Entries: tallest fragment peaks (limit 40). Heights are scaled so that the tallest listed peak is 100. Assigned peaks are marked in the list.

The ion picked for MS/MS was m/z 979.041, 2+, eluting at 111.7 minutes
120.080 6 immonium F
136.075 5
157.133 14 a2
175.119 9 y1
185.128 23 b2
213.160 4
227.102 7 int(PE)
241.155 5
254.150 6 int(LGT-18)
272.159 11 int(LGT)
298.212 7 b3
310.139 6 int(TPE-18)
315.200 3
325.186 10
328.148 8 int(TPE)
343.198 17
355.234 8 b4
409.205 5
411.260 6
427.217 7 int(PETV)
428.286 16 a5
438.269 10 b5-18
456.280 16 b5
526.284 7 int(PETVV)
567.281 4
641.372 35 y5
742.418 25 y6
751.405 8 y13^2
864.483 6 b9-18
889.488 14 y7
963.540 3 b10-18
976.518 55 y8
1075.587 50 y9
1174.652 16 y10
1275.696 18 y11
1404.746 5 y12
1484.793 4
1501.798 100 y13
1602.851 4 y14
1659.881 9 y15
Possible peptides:
1. AILGTPETVVSFTPQQIR | firm, 99%
Chemical formula: C88H145N23O27 | Theoretical neutral mass: 1956.0680 Da | Backbone bonds with an ion: 13 of 17 | Neutral mass: 1956.067 Da

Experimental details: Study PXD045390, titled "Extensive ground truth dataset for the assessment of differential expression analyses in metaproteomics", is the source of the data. The protease here was trypsin. The fragmentation method was HCD, and the measurements were made on Orbitrap Exploris 480.